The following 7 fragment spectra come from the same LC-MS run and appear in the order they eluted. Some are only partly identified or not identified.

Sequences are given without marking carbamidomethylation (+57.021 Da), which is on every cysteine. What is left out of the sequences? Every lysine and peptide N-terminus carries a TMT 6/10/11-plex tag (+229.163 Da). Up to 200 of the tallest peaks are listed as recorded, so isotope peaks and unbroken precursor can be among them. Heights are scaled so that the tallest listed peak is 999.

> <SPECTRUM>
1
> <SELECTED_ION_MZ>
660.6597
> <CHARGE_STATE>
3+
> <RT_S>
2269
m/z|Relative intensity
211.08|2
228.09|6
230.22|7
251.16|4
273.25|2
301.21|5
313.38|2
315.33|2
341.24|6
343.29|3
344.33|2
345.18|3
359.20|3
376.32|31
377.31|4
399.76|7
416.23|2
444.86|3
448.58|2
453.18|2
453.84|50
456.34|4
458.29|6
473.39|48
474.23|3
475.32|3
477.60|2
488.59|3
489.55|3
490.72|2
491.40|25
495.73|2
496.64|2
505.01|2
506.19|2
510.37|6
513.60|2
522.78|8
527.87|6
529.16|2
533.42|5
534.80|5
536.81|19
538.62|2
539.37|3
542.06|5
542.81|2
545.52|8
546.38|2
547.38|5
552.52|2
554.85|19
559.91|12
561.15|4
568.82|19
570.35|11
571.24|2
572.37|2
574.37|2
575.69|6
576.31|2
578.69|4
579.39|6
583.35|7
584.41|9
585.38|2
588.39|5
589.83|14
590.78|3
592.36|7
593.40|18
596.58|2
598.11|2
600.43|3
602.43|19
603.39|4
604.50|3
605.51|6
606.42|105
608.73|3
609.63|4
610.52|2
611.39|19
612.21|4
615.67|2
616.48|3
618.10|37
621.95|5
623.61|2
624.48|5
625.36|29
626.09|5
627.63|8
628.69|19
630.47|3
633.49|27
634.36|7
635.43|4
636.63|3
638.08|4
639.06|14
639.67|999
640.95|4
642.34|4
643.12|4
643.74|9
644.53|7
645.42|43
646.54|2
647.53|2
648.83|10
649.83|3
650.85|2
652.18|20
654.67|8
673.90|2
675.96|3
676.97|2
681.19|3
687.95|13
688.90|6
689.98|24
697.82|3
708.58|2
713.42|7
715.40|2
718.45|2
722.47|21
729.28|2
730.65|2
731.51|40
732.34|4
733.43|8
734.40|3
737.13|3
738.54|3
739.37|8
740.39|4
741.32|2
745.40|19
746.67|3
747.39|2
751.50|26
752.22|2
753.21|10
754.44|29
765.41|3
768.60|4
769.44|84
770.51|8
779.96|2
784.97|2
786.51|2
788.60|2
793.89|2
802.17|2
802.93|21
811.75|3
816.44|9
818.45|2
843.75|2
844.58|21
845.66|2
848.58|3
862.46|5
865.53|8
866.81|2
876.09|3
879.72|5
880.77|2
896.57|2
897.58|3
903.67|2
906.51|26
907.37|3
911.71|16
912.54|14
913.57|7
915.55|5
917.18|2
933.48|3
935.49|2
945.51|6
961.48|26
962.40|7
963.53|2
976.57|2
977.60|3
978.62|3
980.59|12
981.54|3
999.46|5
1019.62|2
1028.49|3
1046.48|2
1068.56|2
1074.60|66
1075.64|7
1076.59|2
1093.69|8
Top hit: DCM[+15.9949]LM[+15.9949]SHLEEPK
Certainty: 0.90
Could also be: nothing close
Assigned peaks: 376.32 is y_1+ +K; 473.39 is y_2+ +P; 731.51 is y_4+ +EE; 844.58 is y_5+ +L; 625.36 is b_8++; 689.98 is b_9++ +E; 754.44 is b_10++ +E; 802.93 is b_11++ +P; 377.31 is y_1+ iso1; 474.23 is y_2+ iso1; 732.34 is y_4+ iso1; 845.66 is y_5+ iso1

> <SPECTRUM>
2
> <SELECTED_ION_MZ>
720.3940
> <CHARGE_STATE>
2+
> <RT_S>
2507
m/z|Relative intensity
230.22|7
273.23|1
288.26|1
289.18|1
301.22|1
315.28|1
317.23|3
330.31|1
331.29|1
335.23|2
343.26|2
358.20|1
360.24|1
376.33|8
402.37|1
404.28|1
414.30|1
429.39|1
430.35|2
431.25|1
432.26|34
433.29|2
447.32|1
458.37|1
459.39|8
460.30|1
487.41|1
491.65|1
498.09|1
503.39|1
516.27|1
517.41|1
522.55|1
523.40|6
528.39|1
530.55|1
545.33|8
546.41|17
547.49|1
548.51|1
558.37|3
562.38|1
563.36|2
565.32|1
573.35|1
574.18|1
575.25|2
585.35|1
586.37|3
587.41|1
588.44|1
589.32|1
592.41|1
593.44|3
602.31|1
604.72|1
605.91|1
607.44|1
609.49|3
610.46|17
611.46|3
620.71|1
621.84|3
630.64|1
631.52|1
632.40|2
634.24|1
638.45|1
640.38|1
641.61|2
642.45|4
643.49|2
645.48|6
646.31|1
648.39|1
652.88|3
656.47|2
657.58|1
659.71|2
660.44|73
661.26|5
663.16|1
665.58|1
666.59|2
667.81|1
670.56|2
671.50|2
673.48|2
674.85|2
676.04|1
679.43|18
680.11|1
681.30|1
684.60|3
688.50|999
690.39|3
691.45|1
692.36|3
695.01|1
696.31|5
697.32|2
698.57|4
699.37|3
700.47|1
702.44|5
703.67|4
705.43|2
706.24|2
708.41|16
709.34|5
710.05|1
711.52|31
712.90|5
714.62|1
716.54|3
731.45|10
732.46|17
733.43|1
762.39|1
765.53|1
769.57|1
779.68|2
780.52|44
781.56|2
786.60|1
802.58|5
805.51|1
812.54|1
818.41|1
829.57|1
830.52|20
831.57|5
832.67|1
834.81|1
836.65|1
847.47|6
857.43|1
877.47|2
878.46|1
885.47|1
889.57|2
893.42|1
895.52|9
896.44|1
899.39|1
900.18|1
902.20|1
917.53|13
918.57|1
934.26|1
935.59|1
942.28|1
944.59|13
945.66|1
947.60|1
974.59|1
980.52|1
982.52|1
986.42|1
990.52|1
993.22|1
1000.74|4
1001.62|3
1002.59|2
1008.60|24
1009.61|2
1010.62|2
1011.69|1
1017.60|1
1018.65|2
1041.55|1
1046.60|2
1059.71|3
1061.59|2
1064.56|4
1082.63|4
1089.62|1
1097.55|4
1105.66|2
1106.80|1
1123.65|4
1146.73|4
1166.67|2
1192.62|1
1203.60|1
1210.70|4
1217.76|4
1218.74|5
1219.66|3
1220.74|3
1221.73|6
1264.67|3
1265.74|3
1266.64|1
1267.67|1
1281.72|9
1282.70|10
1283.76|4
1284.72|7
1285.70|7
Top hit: SDLDAVSM[+15.9949]K
Certainty: 0.90
Could also be: nothing close
Assigned peaks: 780.52 is y_5+; 1008.60 is y_7+ +LD; 432.26 is b_2+ +SD; 660.44 is b_4+ +LD; 830.52 is b_6+ +AV; 711.52 is p-H2O++; 433.29 is b_2+ iso1; 661.26 is b_4+ iso1; 781.56 is y_5+ iso1; 831.57 is b_6+ iso1; 1009.61 is y_7+ iso1

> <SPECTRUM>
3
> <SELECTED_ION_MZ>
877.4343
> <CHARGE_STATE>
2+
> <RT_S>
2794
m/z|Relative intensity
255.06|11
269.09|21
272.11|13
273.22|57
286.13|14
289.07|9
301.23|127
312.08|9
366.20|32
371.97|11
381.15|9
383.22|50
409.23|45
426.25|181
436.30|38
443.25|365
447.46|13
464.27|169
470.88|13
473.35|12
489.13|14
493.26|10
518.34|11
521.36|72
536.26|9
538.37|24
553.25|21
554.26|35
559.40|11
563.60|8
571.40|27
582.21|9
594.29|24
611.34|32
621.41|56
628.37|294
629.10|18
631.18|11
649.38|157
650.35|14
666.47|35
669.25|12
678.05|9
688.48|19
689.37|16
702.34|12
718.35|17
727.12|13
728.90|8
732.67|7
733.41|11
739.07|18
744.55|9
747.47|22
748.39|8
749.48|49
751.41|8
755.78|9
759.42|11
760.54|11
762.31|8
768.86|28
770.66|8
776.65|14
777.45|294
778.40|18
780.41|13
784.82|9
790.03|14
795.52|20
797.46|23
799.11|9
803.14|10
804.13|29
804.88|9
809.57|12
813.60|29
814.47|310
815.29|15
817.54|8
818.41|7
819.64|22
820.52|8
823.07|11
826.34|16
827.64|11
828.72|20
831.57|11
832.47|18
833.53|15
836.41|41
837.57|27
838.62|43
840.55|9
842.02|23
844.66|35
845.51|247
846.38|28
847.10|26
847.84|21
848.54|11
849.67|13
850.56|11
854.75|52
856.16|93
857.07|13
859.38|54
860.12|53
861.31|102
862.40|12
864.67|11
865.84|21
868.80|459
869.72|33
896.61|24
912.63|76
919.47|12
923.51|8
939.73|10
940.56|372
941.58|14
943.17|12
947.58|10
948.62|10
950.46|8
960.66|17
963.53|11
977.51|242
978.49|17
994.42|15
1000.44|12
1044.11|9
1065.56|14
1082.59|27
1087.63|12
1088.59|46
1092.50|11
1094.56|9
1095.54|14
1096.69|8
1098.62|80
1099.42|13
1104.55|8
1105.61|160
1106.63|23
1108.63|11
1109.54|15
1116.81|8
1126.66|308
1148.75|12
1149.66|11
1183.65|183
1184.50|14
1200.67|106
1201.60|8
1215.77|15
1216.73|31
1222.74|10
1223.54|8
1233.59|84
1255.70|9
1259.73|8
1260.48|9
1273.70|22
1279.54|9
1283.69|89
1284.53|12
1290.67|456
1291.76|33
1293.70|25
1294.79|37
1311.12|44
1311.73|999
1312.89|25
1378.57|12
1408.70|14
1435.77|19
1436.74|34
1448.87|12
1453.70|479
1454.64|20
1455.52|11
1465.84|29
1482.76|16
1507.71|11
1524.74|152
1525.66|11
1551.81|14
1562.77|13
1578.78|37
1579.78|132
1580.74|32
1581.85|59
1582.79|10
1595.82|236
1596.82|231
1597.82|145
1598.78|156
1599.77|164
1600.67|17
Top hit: AYGQQYWGQPGNR
Certainty: 0.99
Could also be: nothing close
Assigned peaks: 443.25 is y_4+; 571.40 is y_5+ +Q; 628.37 is y_6+ +G; 814.47 is y_7+ +W; 977.51 is y_8+ +Y; 1105.61 is y_9+ +Q; 1233.59 is y_10+ +Q; 1290.67 is y_11+ +G; 1453.70 is y_12+ +Y; 301.23 is b_1+ +A; 464.27 is b_2+ +Y; 521.36 is b_3+ +G; 649.38 is b_4+ +Q; 777.45 is b_5+ +Q; 940.56 is b_6+ +Y; 1126.66 is b_7+ +W; 1183.65 is b_8+ +G; 1311.73 is b_9+ +Q; 1465.84 is b_11+ +PG; 1579.78 is b_12+ +N; 426.25 is y_4-NH3+; 554.26 is y_5-NH3+; 611.34 is y_6-NH3+; 797.46 is y_7-NH3+; 1088.59 is y_9-NH3+; 1273.70 is y_11-NH3+; 1436.74 is y_12-NH3+; 1293.70 is b_9-H2O+; 1294.79 is b_9-NH3+; 273.22 is a_1+; 436.30 is a_2+; 621.41 is a_4+; 749.48 is a_5+; 912.63 is a_6+; 1098.62 is a_7+; 1283.69 is a_9+; 868.80 is p-H2O++; 650.35 is b_4+ iso1; 778.40 is b_5+ iso1; 815.29 is y_7+ iso1; 941.58 is b_6+ iso1; 978.49 is y_8+ iso1; 1106.63 is y_9+ iso1; 1184.50 is b_8+ iso1; 1291.76 is y_11+ iso1; 1312.89 is b_9+ iso1; 1454.64 is y_12+ iso1; 1580.74 is b_12+ iso1

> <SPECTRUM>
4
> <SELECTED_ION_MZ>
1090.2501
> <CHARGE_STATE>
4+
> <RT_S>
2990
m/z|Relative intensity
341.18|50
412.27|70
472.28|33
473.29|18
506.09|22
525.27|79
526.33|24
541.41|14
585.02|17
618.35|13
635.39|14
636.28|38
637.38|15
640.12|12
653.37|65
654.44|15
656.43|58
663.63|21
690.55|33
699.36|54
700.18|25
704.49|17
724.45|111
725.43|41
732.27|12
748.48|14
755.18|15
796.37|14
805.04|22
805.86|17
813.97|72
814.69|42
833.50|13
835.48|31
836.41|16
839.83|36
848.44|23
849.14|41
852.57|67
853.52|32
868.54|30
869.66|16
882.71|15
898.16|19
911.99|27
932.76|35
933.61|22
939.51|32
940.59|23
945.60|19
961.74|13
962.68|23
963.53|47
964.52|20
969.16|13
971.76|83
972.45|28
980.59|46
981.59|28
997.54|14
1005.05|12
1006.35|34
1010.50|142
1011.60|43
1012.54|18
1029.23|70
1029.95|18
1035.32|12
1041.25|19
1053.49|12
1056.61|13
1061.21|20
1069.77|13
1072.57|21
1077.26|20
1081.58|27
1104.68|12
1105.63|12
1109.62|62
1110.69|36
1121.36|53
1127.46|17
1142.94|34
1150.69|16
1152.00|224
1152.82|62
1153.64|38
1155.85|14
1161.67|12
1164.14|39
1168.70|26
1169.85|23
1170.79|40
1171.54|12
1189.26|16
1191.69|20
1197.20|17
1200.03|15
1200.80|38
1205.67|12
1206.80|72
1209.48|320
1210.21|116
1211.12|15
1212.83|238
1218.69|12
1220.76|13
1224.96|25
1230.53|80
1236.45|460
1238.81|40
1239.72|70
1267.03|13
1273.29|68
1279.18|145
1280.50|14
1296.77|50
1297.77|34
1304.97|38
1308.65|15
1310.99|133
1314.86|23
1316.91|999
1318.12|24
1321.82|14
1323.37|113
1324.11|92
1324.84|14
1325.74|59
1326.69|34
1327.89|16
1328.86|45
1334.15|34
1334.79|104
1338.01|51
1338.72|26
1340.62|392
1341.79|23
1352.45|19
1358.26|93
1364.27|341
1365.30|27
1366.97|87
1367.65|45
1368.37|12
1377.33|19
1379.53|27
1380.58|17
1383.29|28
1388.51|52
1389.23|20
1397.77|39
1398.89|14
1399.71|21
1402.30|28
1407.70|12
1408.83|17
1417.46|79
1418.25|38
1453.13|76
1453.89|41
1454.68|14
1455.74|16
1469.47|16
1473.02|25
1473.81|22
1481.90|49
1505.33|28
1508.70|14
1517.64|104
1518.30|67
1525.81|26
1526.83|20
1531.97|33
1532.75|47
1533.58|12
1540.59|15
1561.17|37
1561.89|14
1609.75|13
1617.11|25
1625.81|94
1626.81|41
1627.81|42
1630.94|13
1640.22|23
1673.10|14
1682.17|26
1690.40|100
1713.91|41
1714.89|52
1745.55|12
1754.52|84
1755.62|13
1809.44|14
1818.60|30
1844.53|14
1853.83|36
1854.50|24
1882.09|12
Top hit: NQPSPDAAASQTQTSPAHPSVDPCTEESEEQQAQLAAGGH
Certainty: 0.99
Could also be: nothing close
Assigned peaks: 341.18 is y_4+; 412.27 is y_5+ +A; 525.27 is y_6+ +L; 653.37 is y_7+ +Q; 724.45 is y_8+ +A; 852.57 is y_9+ +Q; 980.59 is y_10+ +Q; 1109.62 is y_11+ +E; 1325.74 is y_13+ +SE; 971.76 is y_18++; 1323.37 is y_25++; 1366.97 is y_26++ +S; 472.28 is b_2+ +NQ; 656.43 is b_4+ +PS; 868.54 is b_6+ +PD; 939.51 is b_7+ +A; 1010.50 is b_8+ +A; 1081.58 is b_9+ +A; 1168.70 is b_10+ +S; 1296.77 is b_11+ +Q; 1397.77 is b_12+ +T; 1525.81 is b_13+ +Q; 1713.91 is b_15+ +TS; 1152.00 is b_21++; 1209.48 is b_22++ +D; 1517.64 is b_27++; 1230.53 is y_23-NH3++ or y_23-H2O++; 526.33 is y_6+ iso1; 654.44 is y_7+ iso1; 725.43 is y_8+ iso1; 853.52 is y_9+ iso1; 869.66 is b_6+ iso1; 940.59 is b_7+ iso1; 981.59 is y_10+ iso1; 1011.60 is b_8+ iso1; 1110.69 is y_11+ iso1; 1169.85 is b_10+ iso1; 1297.77 is b_11+ iso1; 1326.69 is y_13+ iso1; 1398.89 is b_12+ iso1; 1526.83 is b_13+ iso1; 1714.89 is b_15+ iso1

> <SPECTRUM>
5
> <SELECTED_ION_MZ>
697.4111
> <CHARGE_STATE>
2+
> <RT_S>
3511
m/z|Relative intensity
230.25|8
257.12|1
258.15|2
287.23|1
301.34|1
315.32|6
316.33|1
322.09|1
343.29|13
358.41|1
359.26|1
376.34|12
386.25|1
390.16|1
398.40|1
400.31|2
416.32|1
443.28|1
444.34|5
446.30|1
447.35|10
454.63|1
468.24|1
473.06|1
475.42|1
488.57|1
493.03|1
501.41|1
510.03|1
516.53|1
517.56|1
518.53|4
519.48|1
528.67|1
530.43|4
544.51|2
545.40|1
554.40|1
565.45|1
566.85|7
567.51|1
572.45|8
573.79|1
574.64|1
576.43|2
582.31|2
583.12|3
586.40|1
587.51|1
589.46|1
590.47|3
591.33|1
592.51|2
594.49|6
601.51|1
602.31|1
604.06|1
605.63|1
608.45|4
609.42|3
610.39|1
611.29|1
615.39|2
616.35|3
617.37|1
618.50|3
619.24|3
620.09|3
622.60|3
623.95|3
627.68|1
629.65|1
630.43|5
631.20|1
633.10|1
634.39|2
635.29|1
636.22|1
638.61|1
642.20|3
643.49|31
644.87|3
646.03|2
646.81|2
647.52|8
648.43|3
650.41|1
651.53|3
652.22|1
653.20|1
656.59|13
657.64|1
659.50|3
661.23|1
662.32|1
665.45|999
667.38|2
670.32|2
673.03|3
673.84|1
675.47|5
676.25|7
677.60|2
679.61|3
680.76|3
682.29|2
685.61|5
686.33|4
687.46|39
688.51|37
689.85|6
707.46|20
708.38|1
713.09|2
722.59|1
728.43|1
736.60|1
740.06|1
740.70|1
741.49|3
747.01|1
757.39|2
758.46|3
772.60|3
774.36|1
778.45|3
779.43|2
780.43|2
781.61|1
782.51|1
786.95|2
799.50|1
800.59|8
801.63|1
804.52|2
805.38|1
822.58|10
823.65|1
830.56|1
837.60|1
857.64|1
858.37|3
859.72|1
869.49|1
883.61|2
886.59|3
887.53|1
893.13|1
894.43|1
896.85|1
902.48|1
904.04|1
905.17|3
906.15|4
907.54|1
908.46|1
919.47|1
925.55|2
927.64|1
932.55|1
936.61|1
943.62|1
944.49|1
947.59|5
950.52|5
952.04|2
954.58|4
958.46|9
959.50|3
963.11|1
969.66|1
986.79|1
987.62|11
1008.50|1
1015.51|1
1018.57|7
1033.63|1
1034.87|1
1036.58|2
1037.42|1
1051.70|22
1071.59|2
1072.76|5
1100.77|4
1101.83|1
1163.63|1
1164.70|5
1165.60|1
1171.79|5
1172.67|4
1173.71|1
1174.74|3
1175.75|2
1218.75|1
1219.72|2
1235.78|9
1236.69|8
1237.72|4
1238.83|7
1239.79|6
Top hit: ITQDLM[+15.9949]AK
Certainty: 0.90
Could also be: nothing close
Assigned peaks: 707.46 is y_4+; 1051.70 is y_7+ +TQD; 687.46 is b_4+; 708.38 is y_4+ iso1

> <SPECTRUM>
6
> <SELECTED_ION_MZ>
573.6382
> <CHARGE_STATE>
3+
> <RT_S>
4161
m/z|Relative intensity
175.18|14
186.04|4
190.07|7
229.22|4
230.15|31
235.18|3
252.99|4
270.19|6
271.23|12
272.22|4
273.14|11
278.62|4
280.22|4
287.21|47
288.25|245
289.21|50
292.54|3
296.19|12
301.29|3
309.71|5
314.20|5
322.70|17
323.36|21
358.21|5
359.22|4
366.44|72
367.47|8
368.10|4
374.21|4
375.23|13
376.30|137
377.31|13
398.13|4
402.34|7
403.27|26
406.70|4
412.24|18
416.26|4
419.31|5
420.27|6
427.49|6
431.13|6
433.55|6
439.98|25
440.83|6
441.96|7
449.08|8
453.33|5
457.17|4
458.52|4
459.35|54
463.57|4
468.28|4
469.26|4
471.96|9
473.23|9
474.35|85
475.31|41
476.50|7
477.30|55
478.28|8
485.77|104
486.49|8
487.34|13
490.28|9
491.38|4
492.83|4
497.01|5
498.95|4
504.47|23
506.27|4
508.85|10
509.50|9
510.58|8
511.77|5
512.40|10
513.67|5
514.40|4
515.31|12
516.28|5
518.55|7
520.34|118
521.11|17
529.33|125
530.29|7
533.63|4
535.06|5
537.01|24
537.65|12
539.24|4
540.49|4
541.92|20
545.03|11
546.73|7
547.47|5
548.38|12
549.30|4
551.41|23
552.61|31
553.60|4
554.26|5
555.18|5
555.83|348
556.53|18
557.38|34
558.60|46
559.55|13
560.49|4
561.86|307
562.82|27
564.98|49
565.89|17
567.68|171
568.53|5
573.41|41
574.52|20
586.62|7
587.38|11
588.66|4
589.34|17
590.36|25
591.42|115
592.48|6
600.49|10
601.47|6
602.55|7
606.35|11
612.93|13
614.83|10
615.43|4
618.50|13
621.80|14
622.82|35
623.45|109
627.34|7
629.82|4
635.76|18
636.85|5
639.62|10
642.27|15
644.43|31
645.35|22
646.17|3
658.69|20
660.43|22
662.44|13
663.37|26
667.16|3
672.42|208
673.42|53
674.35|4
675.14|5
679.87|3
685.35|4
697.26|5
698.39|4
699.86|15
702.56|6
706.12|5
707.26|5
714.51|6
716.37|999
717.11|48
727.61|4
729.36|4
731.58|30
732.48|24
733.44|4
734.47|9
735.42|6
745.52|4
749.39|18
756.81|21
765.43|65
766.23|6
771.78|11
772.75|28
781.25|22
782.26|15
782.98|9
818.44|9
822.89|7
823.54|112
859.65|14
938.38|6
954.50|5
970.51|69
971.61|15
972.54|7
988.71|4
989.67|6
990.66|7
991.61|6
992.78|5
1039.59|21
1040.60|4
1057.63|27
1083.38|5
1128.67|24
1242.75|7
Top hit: DEVSYFSANTK
Certainty: 0.99
Could also be: nothing close
Assigned peaks: 376.30 is y_1+ +K; 591.42 is y_3+ +NT; 623.45 is y_9++; 474.35 is b_2+ +DE; 660.43 is b_4+ +VS; 823.54 is b_5+ +Y; 970.51 is b_6+ +F; 485.77 is b_6++; 1057.63 is b_7+ +S; 529.33 is b_7++; 672.42 is b_10++ +ANT; 459.35 is y_2-H2O+; 644.43 is y_4-H2O+; 403.27 is b_5-H2O++; 1039.59 is b_7-H2O+; 520.34 is b_7-H2O++; 555.83 is b_8-H2O++; 663.37 is b_10-H2O++; 567.68 is p-H2O+++; 377.31 is y_1+ iso1; 592.48 is y_3+ iso1; 971.61 is b_6+ iso1; 1040.60 is b_7-H2O+ iso1

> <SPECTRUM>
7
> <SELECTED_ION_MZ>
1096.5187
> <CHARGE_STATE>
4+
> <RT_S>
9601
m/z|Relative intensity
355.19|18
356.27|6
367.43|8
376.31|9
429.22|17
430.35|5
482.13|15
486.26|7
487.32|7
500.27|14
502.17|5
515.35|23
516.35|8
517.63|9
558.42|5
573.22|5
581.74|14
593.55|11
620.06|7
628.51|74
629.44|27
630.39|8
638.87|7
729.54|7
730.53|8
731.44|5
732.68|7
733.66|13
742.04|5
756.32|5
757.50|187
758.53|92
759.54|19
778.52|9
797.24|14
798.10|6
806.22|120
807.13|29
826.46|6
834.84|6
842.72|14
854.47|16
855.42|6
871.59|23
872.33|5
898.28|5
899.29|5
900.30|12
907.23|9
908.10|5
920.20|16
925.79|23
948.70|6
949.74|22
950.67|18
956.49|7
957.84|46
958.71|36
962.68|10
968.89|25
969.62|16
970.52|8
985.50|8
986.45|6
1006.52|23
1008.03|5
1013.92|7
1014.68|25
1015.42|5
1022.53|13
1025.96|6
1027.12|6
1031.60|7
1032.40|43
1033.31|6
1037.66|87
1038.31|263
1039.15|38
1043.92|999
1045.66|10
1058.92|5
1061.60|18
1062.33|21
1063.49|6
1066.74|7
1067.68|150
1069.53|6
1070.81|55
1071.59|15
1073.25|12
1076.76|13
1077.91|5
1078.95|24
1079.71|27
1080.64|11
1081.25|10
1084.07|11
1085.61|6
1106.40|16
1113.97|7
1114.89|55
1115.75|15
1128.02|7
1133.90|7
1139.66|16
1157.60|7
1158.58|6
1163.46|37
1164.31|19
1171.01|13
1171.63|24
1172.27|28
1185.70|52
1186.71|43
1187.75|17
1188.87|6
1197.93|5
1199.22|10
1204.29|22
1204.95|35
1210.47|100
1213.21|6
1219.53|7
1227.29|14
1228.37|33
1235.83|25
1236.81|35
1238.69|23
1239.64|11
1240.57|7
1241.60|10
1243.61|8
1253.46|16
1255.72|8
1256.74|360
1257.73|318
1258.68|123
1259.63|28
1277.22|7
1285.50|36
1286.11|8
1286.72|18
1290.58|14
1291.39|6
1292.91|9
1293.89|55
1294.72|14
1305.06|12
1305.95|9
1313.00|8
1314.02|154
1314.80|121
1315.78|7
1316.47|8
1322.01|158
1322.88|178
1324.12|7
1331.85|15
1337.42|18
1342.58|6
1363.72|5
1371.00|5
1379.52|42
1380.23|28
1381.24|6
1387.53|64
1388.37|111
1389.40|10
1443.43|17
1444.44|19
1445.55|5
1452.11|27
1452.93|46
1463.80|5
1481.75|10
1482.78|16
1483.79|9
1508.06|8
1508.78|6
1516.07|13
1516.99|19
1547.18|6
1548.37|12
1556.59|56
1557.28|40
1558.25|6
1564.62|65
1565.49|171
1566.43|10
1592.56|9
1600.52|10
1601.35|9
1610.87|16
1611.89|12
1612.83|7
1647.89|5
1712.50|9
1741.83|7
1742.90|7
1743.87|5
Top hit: EGVIEPDTDAPQEMGDENAEITEEMM[+15.9949]DQANDKK
Certainty: 0.45
Could also be: EGVIEPDTDAPQEMGDENAEITEEM[+15.9949]MDQANDKK (prob. 0.40); EGVIEPDTDAPQEM[+15.9949]GDENAEITEEMMDQANDKK (prob. 0.10)
Positional isomers that this scan does not fully resolve.
Assigned peaks (first sequence): 1322.01 is y_19++; 1387.53 is y_20++ +M; 515.35 is b_3+ +EGV; 628.51 is b_4+ +I; 757.50 is b_5+ +E; 1185.70 is b_9+; 1256.74 is b_10+ +A; 806.22 is b_13++ +PQE; 1238.69 is b_10-H2O+; 516.35 is b_3+ iso1; 629.44 is b_4+ iso1; 758.53 is b_5+ iso1; 1186.71 is b_9+ iso1; 1239.64 is b_10-H2O+ iso1; 1257.73 is b_10+ iso1

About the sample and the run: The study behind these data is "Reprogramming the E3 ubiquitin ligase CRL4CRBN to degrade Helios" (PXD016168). Sampled organism(s): Homo sapiens. The sample: run type: fraction series; strain: Jurkat; material: cells; health: T-cell acute lymphoblastic leukemia cell line; time: 4 hours; tmt channels: vehicle (DMSO) x3, ALV1 1 µM, ALV2 1 µM; fraction: 11. Cleavage enzyme: trypsin. Acquisition details: instrument Orbitrap Fusion Lumos, fragmentation CID. MS2 resolution: low (0.5 m/z tolerance).